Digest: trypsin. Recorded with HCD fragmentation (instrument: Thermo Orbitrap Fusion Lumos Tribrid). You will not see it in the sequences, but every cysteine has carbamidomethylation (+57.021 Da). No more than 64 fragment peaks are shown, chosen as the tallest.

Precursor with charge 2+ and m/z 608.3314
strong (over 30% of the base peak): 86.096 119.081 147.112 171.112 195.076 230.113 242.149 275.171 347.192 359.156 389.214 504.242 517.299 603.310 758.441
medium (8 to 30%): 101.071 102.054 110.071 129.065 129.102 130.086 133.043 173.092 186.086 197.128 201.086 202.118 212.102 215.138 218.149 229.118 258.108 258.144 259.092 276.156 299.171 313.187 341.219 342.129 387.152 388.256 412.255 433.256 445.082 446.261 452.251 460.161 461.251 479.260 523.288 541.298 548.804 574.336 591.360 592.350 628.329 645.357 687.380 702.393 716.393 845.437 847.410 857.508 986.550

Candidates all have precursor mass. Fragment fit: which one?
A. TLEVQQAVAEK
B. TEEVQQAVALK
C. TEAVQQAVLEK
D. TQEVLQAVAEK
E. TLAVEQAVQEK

D, peptide TQEVLQAVAEK.

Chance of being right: 99%
Peak identities: 147.112 -> y1; 276.156 -> y2; 347.192 -> y3; 446.261 -> y4; 517.299 -> y5; 645.357 -> y6; 758.441 -> y7; 857.508 -> y8; 986.550 -> y9; 230.113 -> b2; 359.156 -> b3; 129.102 -> y1-H2O; 130.086 -> y1-NH3; 258.144 -> y2-H2O; 628.329 -> y6-NH3; 548.804 -> y10-H2O²⁺; 212.102 -> b2-H2O; 342.129 -> b3-NH3; 202.118 -> a2; 242.149 -> internal AVA; 299.171 -> internal QAV; 313.187 -> internal LQA; 341.219 -> internal VLQ; 412.255 -> internal VLQA; 86.096 -> Imm-L/I; 101.071 -> Imm-Q; 102.054 -> Imm-E
Likely also present: EIVHIQAGQCGNQIGAK [z=3] - 218.149 -> y2; 275.171 -> y3; 388.256 -> y4; 479.260 -> b4; 687.380 -> y7; 847.410 -> y8